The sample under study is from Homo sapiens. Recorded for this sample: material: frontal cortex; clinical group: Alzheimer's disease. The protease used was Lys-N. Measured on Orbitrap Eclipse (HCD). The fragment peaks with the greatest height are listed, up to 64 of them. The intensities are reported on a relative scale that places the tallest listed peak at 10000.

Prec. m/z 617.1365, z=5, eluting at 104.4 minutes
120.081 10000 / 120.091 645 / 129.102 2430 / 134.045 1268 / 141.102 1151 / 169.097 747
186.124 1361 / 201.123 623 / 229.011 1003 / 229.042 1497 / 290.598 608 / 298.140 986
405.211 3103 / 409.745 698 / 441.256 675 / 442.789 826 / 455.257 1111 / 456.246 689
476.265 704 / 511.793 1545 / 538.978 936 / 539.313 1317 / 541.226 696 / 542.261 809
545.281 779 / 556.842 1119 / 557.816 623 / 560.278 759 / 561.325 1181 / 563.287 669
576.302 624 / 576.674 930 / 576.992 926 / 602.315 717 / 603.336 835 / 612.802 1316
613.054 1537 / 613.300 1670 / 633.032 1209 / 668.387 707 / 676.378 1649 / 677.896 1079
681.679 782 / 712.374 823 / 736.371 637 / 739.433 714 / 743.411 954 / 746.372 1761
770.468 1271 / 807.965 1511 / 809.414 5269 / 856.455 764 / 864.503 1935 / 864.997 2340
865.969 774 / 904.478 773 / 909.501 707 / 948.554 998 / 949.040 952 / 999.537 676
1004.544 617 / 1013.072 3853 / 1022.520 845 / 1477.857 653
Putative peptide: [Carbamidomethyl]-KLLSHC[Carbamidomethyl]LLVTLAAHLPAEFTPAVHASLD
Confidence: weak
Other possibilities: K[Carbamidomethyl]LLSHC[Carbamidomethyl]LLVTLAAHLPAEFTPAVHASLD (very weak); KLLSH[Carbamidomethyl]C[Carbamidomethyl]LLVTLAAHLPAEFTPAVHASLD (very weak)
The peaks do not settle the modification site.
Source protein: Hemoglobin subunit alpha (HBA1, P69905)
Location: 100-127
Marked peaks for the leading candidate:
mz,ion
134.045,y1
542.261,y5
712.374,y7
809.414,y8
405.211,y8²⁺
186.124,b1
909.501,b7
455.257,b7²⁺
511.793,b8²⁺
561.325,b9²⁺
668.387,b11²⁺
1477.857,b13
739.433,b13²⁺
807.965,b14²⁺
538.978,b14³⁺
864.503,b15²⁺
576.674,b15³⁺
948.554,b17²⁺
1013.072,b18²⁺
141.102,b2-H2O²⁺
603.336,b10-NH3²⁺
1004.544,b18-NH3²⁺
169.097,int(PA)
201.123,int(LS)
298.140,int(PAE)
476.265,int(PAVHA)
120.081,immonium F
539.313,b14³⁺ 13C